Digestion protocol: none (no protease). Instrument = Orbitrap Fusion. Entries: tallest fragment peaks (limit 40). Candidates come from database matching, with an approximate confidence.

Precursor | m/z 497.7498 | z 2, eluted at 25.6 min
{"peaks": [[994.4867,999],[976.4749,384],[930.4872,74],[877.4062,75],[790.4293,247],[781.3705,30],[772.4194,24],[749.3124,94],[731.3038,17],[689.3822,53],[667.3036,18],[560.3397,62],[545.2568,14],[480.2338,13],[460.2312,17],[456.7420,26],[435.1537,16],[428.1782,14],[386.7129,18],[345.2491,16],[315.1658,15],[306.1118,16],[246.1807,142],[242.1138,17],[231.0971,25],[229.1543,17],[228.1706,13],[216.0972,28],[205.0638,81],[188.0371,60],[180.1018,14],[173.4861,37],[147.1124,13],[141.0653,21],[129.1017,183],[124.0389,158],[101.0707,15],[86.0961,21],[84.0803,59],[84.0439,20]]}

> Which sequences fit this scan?
GM(ox)TESQVKV (confident)

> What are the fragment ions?
  84.0439 Imm-E-H2O
  84.0803 Imm-K-NH3
  101.0707 Imm-Q
  141.0653 b2-CH4SO+
  205.0638 b2+
  228.1706 y2-H2O+
  229.1543 y2-NH3+
  242.1138 b3-CH4SO+
  246.1807 y2+
  306.1118 b3+
  315.1658 internal SQV
  345.2491 y3+
  386.7129 y7-H2O++
  435.1537 b4+
  460.2312 y8-H2O++
  560.3397 y5+
  689.3822 y6+
  731.3038 b7-H2O+
  749.3124 b7+
  772.4194 y7-H2O+
  790.4293 y7+
  877.4062 b8+
  994.4867 p+

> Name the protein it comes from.
Homeobox protein Nkx-6.1 (NKX6-1, P78426), residues 274 to 282 (not unique: other genes encoding it, 2).

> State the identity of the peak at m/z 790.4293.
Ion: y7+. m/z: 790.4293. Corresponds to the last 7 residues (TESQVKV), charge 1+.

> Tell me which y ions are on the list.
y2, y3, y5, y6 and y7.